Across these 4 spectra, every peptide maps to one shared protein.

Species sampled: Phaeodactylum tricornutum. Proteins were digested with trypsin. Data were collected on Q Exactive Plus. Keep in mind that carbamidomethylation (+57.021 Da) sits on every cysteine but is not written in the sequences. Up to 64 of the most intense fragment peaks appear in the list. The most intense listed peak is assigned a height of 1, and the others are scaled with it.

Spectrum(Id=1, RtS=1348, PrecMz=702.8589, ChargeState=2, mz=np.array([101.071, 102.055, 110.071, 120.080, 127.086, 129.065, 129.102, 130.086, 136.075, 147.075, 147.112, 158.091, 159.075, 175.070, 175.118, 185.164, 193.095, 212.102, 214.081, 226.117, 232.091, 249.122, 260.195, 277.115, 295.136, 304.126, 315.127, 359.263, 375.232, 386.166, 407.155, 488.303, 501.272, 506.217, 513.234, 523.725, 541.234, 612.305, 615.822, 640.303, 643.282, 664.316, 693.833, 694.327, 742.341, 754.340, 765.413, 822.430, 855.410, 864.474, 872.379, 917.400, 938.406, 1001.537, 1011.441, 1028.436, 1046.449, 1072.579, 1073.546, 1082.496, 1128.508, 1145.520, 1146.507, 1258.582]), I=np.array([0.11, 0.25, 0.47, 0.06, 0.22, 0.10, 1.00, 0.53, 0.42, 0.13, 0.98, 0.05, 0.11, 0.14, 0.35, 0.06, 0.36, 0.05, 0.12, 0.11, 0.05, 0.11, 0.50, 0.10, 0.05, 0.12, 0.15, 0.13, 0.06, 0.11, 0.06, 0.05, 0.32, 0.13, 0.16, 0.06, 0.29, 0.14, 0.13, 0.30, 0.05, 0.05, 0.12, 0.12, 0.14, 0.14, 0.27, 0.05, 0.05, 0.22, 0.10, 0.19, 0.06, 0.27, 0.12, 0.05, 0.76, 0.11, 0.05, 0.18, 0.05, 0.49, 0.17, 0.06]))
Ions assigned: 147.11: y(1) +K; 260.20: y(2) +I; 359.26: y(3) +V; 488.30: y(4) +E; 765.41: y(6) +NY; 864.47: y(7) +V; 1001.54: y(8) +H; 501.27: y(8) 2+; 1072.58: y(9) +A; 615.82: y(11) 2+ +GT; 175.07: b(2) +SS; 232.09: b(3) +G; 541.23: b(6) +TAH; 640.30: b(7) +V; 754.34: b(8) +N; 917.40: b(9) +Y; 1046.45: b(10) +E; 523.73: b(10) 2+; 1145.52: b(11) +V; 1258.58: b(12) +I; 129.10: y(1)-H2O; 130.09: y(1)-NH3; 214.08: b(3)-H2O; 315.13: b(4)-H2O; 386.17: b(5)-H2O; 1028.44: b(10)-H2O; 147.08: a(2); 612.31: a(7); 159.08: internal GT; 407.16: internal NYE; 506.22: internal VNYE; 102.06: imm E; 110.07: imm H; 136.08: imm Y
Leading candidate: SSGTAHVNYEVIK
Estimated confidence: very strong

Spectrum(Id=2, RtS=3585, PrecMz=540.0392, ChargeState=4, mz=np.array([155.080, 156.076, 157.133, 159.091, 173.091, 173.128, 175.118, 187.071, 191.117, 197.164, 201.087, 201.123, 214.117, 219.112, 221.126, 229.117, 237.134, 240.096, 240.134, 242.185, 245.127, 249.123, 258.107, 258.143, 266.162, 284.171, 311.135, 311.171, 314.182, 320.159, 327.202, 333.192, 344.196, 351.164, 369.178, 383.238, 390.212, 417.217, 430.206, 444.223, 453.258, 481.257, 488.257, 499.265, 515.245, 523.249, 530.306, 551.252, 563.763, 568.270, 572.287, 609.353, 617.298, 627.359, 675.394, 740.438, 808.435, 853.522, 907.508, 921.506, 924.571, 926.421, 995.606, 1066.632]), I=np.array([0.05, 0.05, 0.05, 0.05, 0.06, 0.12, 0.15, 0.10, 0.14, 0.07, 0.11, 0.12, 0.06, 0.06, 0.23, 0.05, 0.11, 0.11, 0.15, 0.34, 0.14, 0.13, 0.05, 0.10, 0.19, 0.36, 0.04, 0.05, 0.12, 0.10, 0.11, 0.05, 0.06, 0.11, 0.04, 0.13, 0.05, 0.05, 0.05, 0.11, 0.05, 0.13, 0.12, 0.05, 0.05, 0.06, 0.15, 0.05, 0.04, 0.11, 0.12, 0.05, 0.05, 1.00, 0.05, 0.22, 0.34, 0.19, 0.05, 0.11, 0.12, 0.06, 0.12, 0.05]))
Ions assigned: 284.17: y(2) +HK; 383.24: y(3) +V; 530.31: y(4) +F; 627.36: y(5) +P; 314.18: y(5) 2+; 740.44: y(6) +L; 853.52: y(7) +L; 924.57: y(8) +A; 995.61: y(9) +A; 1066.63: y(10) +A; 258.14: b(2) +EK; 515.25: b(4) +EQ; 617.30: b(12) 2+; 266.16: y(2)-H2O; 240.13: b(2)-H2O; 369.18: b(3)-H2O; 249.12: b(4)-H2O 2+; 568.27: b(5)-H2O; 926.42: b(9)-H2O; 155.08: internal AT-H2O; 173.09: internal AT; 187.07: internal EG; 191.12: internal FA-CO; 201.09: internal AE; 214.12: internal AAA; 219.11: internal FA; 237.13: internal VH; 240.10: internal EQ-H2O; 245.13: internal PF; 258.11: internal EQ; 320.16: internal ATF; 327.20: internal AAAL; 344.20: internal PFV; 481.26: internal PFVH
Leading candidate: EKEQAEGATFAAALLPFVHK
Estimated confidence: very strong

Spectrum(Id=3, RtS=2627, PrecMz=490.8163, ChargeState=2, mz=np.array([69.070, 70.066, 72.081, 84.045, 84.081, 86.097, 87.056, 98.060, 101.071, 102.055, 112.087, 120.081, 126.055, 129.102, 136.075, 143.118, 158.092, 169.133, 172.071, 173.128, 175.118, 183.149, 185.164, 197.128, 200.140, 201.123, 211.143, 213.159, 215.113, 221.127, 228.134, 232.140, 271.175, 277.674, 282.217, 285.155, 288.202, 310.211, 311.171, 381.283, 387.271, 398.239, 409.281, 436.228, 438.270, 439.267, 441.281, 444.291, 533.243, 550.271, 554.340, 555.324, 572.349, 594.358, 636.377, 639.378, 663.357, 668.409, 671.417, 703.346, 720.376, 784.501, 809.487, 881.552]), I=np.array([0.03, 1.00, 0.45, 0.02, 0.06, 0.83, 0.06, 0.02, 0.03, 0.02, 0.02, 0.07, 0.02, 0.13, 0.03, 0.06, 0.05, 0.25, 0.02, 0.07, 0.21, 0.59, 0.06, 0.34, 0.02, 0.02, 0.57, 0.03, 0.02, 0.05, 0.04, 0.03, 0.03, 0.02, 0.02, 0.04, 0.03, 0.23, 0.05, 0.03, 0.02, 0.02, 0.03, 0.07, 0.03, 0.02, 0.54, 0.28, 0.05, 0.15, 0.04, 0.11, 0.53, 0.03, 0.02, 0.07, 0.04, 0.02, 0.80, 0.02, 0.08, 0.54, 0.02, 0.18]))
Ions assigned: 175.12: y(1) +R; 288.20: y(2) +L; 387.27: y(3) +V; 444.29: y(4) +G; 572.35: y(5) +Q; 671.42: y(6) +V; 784.50: y(7) +L; 881.55: y(8) +P; 441.28: y(8) 2+; 197.13: b(2) +VP; 310.21: b(3) +L; 409.28: b(4) +V; 594.36: b(6) +QG; 158.09: y(1)-NH3; 271.18: y(2)-NH3; 555.32: y(5)-NH3; 169.13: a(2); 282.22: a(3); 381.28: a(4); 183.15: internal PL-CO; 185.16: internal LV-CO; 200.14: internal VQ-CO; 211.14: internal PL; 213.16: internal LV; 228.13: internal VQ; 285.16: internal VQG; 398.24: internal LVQG; 438.27: internal PLVQ; 70.07: imm P; 72.08: imm V; 84.05: imm Q-NH3; 86.10: imm L/I; 101.07: imm Q; 112.09: imm R-NH3
Leading candidate: VPLVQGVLR
Estimated confidence: very strong
Another precursor seems to contribute: SLKPVNIGINGFGR (3+, m/z 491.28): 201.12: b(2); 232.14: y(2); 436.23: y(4); 550.27: y(5); 639.38: b(6); 663.36: y(6); 720.38: y(7); 809.49: b(8)

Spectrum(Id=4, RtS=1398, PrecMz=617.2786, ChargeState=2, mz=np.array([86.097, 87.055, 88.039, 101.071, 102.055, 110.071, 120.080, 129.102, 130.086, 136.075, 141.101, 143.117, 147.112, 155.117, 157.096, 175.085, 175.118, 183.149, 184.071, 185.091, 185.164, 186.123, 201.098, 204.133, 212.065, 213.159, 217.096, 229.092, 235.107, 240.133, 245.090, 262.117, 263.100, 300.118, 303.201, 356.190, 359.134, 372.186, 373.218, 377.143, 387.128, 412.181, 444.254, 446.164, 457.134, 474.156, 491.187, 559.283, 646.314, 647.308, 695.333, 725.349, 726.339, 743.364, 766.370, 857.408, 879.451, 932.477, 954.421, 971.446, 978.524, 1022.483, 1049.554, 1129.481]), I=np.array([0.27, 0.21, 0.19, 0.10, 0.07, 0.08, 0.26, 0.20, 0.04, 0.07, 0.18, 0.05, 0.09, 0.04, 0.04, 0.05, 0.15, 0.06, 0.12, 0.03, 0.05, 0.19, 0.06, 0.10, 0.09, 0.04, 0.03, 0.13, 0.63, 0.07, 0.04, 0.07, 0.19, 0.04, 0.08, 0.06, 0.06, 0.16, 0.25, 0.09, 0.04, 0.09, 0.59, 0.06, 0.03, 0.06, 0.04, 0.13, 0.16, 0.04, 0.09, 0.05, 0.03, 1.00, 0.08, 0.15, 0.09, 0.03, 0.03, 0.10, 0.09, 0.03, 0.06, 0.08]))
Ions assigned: 175.12: y(1) +R; 373.22: y(3) +PT; 444.25: y(4) +A; 559.28: y(5) +D; 646.31: y(6) +S; 743.36: y(7) +P; 372.19: y(7) 2+; 857.41: y(8) +N; 971.45: y(9) +N; 263.10: b(2) +DF; 377.14: b(3) +N; 491.19: b(4) +N; 356.19: y(3)-NH3; 725.35: y(7)-H2O; 726.34: y(7)-NH3; 954.42: y(9)-NH3; 245.09: b(2)-H2O; 359.13: b(3)-H2O; 474.16: b(4)-NH3; 88.04: a(1); 235.11: a(2); 157.10: internal PS-CO; 185.09: internal PS; 201.10: internal NN-CO; 229.09: internal NN; 262.12: internal FN; 300.12: internal PSD; 87.06: imm N; 120.08: imm F
Leading candidate: DFNNPSDAPTR
Estimated confidence: very strong

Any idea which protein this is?
Uncharacterized protein (PTTT1_LOCUS39335, A0A8J9X6U3).

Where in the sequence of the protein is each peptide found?
SSGTAHVNYEVIK (223-235), VPLVQGVLR (265-273), DFNNPSDAPTR (279-289), EKEQAEGATFAAALLPFVHK (290-309).

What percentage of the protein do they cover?
The covered part amounts to 53 of 446 residues (12%).